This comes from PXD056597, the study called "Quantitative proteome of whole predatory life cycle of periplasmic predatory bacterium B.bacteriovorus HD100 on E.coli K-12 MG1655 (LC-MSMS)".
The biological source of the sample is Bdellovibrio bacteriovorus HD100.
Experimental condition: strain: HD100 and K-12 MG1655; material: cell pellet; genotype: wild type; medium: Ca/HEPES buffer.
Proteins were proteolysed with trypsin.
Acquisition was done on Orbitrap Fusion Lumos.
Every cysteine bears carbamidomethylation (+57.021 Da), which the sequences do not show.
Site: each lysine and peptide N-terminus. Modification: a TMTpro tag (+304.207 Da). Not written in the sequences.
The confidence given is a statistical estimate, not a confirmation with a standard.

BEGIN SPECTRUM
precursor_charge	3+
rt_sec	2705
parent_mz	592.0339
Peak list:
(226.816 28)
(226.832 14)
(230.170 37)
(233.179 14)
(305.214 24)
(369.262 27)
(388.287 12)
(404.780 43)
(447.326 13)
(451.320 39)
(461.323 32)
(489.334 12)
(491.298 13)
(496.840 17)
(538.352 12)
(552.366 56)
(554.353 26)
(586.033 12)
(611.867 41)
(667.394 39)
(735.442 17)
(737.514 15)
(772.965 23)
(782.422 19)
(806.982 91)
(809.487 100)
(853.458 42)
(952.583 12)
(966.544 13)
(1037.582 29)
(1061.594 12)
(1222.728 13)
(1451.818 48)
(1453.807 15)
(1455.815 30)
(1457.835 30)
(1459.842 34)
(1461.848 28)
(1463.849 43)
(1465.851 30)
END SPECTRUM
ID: KAIADDTK
Certainty: 99%
Elemental formula: C60[13C]21H139N13[15N]6O23 | Monoisotopic mass: 1773.0818 Da | Precursor mass error: -1.1 ppm | Explained intensity: 42% | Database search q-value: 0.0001 | Source protein: ATP synthase subunit alpha (atpA, Q6MGM5) | Protein's organism: Bdellovibrio bacteriovorus
What each peak is:
451.320: y_1
552.366: y_2
667.394: y_3
782.422: y_4
853.458: y_5
966.544: y_6
1037.582: y_7
737.514: b_1
369.262: b_1^2
404.780: b_2^2
461.323: b_3^2
496.840: b_4^2
554.353: b_5^2
1222.728: b_6
611.867: b_6^2
586.033: precursor-H2O^3
305.214: tag ion